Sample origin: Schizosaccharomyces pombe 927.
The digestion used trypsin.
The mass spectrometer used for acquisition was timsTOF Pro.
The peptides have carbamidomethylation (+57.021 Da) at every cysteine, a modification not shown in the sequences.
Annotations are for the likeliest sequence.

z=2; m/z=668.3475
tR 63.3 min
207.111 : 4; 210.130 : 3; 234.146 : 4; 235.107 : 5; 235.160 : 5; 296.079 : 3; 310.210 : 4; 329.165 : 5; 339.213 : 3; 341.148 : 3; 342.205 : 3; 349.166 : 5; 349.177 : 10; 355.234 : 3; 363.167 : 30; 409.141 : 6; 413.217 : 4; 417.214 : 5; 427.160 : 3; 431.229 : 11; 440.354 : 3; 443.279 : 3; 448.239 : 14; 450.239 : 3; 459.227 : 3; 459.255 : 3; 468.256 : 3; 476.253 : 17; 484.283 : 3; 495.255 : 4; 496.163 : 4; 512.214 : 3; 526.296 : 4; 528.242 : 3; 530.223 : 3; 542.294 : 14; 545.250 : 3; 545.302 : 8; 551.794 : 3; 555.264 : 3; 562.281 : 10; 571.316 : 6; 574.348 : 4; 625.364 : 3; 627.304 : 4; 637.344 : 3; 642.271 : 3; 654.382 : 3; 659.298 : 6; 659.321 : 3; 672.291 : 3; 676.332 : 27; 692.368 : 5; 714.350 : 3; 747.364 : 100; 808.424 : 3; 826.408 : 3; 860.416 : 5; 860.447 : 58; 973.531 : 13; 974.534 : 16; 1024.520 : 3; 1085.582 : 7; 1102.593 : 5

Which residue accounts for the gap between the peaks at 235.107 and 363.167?
It works out to 128.060, which fits glutamine (Q) (residue mass 128.059).

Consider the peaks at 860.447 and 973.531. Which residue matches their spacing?
That is a gap of 113.084, so it matches leucine or isoleucine (L/I) (residue mass 113.084).

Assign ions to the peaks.
234.15 [y2 +SK]; 349.18 [y3 +D]; 448.24 [y4 +V]; 562.28 [y5 +N]; 676.33 [y6 +N]; 747.36 [y7 +A]; 860.45 [y8 +L]; 973.53 [y9 +L]; 235.11 [b2 +SF]; 363.17 [b3 +Q]; 476.25 [b4 +L]; 545.25 [y5-17]; 659.30 [y6-17]; 542.29 [y10-18^2]; 459.23 [b4-17]; 571.32 [b5-18]; 207.11 [a2]; 355.23 [internal-QLL]; 413.22 [internal-LANN]

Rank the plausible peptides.
SFQLLANNVDSK
Assignment confidence: 99%

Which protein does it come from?
Small ribosomal subunit protein uS13A (rps1801, P0CT66), residues 95 to 106.

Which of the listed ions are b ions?
b2, b3 and b4.